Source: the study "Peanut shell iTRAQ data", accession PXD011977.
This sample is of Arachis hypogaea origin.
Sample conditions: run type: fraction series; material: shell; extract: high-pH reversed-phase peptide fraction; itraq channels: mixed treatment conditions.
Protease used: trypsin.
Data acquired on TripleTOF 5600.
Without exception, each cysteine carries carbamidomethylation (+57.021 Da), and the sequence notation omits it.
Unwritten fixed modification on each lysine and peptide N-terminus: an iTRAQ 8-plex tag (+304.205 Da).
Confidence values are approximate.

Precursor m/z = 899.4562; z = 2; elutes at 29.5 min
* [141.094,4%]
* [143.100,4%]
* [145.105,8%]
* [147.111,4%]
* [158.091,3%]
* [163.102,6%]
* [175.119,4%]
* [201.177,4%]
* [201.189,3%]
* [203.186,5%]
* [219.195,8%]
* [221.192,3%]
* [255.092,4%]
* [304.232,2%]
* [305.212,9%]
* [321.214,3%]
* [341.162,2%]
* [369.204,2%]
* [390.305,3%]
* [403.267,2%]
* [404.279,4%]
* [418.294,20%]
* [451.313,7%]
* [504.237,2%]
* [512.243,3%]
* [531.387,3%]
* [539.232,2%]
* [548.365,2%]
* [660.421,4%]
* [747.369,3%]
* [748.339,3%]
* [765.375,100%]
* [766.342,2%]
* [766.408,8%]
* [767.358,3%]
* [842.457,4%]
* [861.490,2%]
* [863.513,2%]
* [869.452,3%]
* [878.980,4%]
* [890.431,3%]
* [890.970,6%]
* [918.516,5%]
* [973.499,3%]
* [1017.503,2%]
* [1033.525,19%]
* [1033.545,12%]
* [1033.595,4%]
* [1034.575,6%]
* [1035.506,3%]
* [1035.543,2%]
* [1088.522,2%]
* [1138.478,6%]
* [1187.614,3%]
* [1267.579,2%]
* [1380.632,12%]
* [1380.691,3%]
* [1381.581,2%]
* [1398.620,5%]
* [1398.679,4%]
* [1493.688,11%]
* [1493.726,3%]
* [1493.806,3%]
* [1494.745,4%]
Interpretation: ILEEEDPGWYSR (0.99)
Chemical formula: C74[13C]7H120N19[15N]O26
Theoretical neutral mass: 1796.8888 Da
Share of listed intensity explained: 50%
Backbone bonds with an ion: 7 of 11
Ion assignments:
158.091 → y_1-NH3
175.119 → y_1
305.212 → whole tag
341.162 → int(PGW)
390.305 → a_1
418.294 → b_1
531.387 → b_2
660.421 → b_3
747.369 → y_6-H2O
748.339 → y_6-NH3
765.375 → y_6
890.431 → parent-H2O++
918.516 → b_5
1033.545 → b_6
1138.478 → y_9
1187.614 → b_8
1380.632 → y_11